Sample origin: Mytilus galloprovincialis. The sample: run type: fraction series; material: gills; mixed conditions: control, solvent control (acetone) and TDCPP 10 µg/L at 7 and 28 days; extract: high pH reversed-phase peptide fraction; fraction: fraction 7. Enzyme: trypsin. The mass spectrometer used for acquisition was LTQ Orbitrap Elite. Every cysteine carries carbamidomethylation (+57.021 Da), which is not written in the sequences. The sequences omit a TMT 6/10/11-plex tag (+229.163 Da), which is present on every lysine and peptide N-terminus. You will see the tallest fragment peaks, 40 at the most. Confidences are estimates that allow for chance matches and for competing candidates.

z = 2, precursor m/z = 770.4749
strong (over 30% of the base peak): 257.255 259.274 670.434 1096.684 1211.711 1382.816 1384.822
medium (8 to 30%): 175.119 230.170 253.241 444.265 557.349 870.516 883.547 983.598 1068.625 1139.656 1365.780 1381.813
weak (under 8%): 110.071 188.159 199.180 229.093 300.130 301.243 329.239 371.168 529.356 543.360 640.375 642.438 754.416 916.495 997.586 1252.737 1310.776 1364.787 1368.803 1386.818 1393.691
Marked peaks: y1 175.12 | internal-NN 229.09 | cleaved tag 230.17 | internal-NNA 300.13 | a1 301.24 | b1 329.24 | internal-NNAA 371.17 | b2 444.27 | a3 529.36 | y5 543.36 | b3 557.35 | y6-NH3 640.38 | a4 642.44 | b4 670.43 | y7-NH3 754.42 | y8 870.52 | b6 883.55 | y9 983.60 | b7 997.59 | b8 1068.63 | y10 1096.68 | b9 1139.66 | y11 1211.71 | b10 1252.74
Sequence: VDLLVNNAAIIR, 99%
Modified residues: only the fixed ones; Chemical formula: C66[13C]4H123N18[15N]O19; Calculated monoisotopic mass: 1538.9347 Da; Share of listed intensity explained: 51%; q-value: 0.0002; Order taken from the database: V5-N6